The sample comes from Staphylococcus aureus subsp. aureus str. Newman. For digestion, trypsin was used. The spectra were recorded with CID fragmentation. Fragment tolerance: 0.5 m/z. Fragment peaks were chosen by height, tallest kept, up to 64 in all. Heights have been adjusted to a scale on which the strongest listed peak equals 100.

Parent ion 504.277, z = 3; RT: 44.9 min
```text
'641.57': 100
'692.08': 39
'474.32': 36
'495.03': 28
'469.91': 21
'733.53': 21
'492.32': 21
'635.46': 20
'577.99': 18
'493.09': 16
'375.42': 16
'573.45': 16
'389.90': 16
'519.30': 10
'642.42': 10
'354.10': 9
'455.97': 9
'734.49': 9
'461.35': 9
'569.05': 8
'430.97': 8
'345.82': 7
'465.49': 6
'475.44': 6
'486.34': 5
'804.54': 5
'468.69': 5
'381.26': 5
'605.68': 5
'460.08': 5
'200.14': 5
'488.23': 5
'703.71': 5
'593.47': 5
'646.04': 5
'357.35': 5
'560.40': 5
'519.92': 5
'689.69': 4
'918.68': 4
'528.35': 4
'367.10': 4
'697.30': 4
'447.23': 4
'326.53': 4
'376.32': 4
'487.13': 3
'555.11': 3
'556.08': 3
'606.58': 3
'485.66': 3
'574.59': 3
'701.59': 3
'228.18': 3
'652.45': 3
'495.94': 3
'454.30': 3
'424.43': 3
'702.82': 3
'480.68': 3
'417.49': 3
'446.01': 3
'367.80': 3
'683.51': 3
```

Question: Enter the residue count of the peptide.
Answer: Its length is 13 residues.

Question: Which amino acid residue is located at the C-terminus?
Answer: Arginine, i.e. R.

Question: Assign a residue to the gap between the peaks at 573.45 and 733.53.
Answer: Observed difference: 160.08. Matching residue: cysteine (C) with carbamidomethylation. Residue mass: 160.03.

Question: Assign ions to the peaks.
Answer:
375.42  y3 +VTR
474.32  y4 +V
573.45  y5 +V
733.53  y6 +C(cam)
804.54  y7 +A
918.68  y8 +N
528.35  y9^2 +H
577.99  y10^2 +V
635.46  y11^2 +D
692.08  y12^2 +L
593.47  b5
354.10  b6^2 +N
389.90  b7^2 +A
469.91  b8^2 +C(cam)
519.30  b9^2 or y9-18^2
376.32  y3 M+1
475.44  y4 M+1
574.59  y5 M+1
734.49  y6 M+1

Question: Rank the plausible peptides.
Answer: KLDVHNAC(cam)VVVTR
Confidence: 0.99
Competing matches: nothing close

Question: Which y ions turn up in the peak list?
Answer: y3, y4, y5, y6, y7, y8, y9, y10, y11 and y12.

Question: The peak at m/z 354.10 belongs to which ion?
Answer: m/z: 354.10 | Ion: b6^2 | Description: the first 6 residues (KLDVHN), charge 2+

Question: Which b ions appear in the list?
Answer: b5, b6, b7 and b8.

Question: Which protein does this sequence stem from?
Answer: Uncharacterized protein (NWMN_0717, A0A0H3KF48), residues 88 to 100.